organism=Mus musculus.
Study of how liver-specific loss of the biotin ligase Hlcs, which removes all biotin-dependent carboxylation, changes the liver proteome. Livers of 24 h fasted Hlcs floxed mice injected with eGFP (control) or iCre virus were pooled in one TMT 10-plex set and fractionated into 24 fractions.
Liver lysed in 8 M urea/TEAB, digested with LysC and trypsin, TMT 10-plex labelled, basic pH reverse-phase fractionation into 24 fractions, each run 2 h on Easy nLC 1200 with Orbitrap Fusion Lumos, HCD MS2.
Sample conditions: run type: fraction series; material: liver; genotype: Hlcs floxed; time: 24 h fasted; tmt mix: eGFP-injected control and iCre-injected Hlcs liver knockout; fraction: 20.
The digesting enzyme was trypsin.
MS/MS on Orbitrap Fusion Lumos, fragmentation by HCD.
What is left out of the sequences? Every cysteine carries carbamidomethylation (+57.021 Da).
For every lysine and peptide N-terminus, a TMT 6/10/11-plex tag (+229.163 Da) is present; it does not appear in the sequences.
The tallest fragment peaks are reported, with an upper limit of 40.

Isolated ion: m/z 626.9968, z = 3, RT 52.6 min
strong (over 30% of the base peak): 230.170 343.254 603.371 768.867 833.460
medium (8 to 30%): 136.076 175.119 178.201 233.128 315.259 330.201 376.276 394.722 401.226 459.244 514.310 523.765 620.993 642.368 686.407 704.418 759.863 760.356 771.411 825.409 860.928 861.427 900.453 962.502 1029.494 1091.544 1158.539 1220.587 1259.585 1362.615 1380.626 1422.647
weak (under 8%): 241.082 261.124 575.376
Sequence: LPYTEEEEQLSRR [almost certain]
Mods: only the fixed ones | Elemental formula: C78[13C]4H132N21[15N]O28 | Theoretical neutral mass: 1877.9686 Da | Share of listed intensity explained: 87% | Backbone bonds with an ion: 8 of 12 | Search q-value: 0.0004 | Protein match: Pyrethroid hydrolase Ces2e (Ces2e, Q8BK48)
Assigned peaks: imm(Y) at 136.076 | y1 at 175.119 | cleaved tag at 230.170 | internal-PY-CO at 233.128 | internal-PY at 261.124 | a1 at 315.259 | y5 2+ at 330.201 | b1 at 343.254 | y6 2+ at 394.722 | y3-NH3 at 401.226 | y7 2+ at 459.244 | y4-NH3 at 514.310 | y8 2+ at 523.765 | a3 at 575.376 | b3 at 603.371 | prec-H2O 3+ at 620.993 | y5-NH3 at 642.368 | b4-H2O at 686.407 | b4 at 704.418 | y12-H2O 2+ at 759.863 | y12-NH3 2+ at 760.356 | y12 2+ at 768.867 | y6-NH3 at 771.411 | b5 at 833.460 | y7-NH3 at 900.453 | b6 at 962.502 | y8-NH3 at 1029.494 | b7 at 1091.544 | y9-NH3 at 1158.539 | b8 at 1220.587 | y10-NH3 at 1259.585 | y11-NH3 at 1422.647